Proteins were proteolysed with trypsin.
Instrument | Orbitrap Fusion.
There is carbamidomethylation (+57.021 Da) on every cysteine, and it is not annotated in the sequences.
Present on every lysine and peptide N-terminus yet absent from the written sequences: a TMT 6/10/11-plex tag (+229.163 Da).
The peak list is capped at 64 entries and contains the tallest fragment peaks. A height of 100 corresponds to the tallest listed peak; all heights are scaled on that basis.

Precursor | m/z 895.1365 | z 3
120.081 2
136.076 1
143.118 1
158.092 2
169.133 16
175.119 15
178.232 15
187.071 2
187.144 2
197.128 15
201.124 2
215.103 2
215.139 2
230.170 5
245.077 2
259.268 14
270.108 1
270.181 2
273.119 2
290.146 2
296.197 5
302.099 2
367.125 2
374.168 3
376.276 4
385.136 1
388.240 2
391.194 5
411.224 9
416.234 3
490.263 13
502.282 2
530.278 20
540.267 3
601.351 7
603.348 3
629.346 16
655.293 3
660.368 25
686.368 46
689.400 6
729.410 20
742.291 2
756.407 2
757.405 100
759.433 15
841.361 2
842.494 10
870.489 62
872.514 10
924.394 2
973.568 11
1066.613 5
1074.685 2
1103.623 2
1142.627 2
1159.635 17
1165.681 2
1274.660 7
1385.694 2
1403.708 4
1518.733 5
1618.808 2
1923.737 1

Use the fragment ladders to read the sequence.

Given a precursor m/z of 895.1365 and a charge of 3+, the neutral mass equals 2682.388 Da.

The y series goes from the C-terminus, and its starting value is water plus a proton (19.018):
y1 175.119: +156.101 = R
y2 290.146: +115.027 = D
y3 391.194: +101.048 = T
y4 490.263: +99.069 = V
y5 603.348: +113.085 = L/I
y6 660.368: +57.020 = G
y7 759.433: +99.065 = V
y8 872.514: +113.081 = L/I
y9 973.568: +101.054 = T
y? 1159.635: +186.067 = a gap, perhaps W, or A + D, or E + G
y? 1274.660: +115.025 = D
y? 1403.708: +129.048 = E
y? 1518.733: +115.025 = D
Gap between the last y ion and the whole peptide (MH+): 1164.66 = an unassigned stretch

Series: b; read from: N-terminus; start: a proton (1.007):
b? 416.234: +415.227 = a gap, perhaps W, or A + D, or E + G, after taking off the terminal +229.16
b? 530.278: +114.044 = N
b? 629.346: +99.068 = V
b? 686.368: +57.022 = G
b? 757.405: +71.037 = A
b? 870.489: +113.084 = L/I
b? 1066.613: +196.124 = a gap, perhaps P + V
b? 1165.681: +99.068 = V

Together the steps give [415.227 Da]NVGAL[196.124 Da]VDED[186.067 Da]TLVGLVTDR, with each open stretch written as its mass. L stands for leucine or isoleucine, which have the same mass.

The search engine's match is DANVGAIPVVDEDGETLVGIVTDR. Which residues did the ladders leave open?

[+229.1629]-DA accounts for the 415.227 gap (calc. 415.227).
PV accounts for the 196.124 gap (calc. 196.121).
GE accounts for the 186.067 gap (calc. 186.064).
Whole peptide: calculated 2682.391 Da, measured 2682.388.

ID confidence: 0.99
Peak identities: [(175.119, "y1"), (290.146, "y2"), (391.194, "y3"), (490.263, "y4"), (603.348, "y5"), (660.368, "y6"), (759.433, "y7"), (872.514, "y8"), (973.568, "y9"), (1159.635, "y11"), (1274.660, "y12"), (1403.708, "y13"), (1518.733, "y14"), (416.234, "b2"), (530.278, "b3"), (629.346, "b4"), (686.368, "b5"), (757.405, "b6"), (870.489, "b7"), (1066.613, "b9"), (1165.681, "b10"), (158.092, "y1-NH3"), (273.119, "y2-NH3"), (374.168, "y3-NH3"), (1385.694, "y13-H2O"), (388.240, "a2"), (502.282, "a3"), (601.351, "a4"), (729.410, "a6"), (842.494, "a7"), (169.133, "internal PV-CO"), (187.071, "internal GE"), (187.144, "internal TL-CO"), (197.128, "internal PV"), (201.124, "internal VT"), (215.103, "internal VD"), (215.139, "internal TL"), (245.077, "internal DE"), (270.181, "internal LVG"), (296.197, "internal PVV"), (302.099, "internal EDG"), (411.224, "internal PVVD"), (540.267, "internal PVVDE"), (655.293, "internal PVVDED"), (230.170, "cleaved tag")]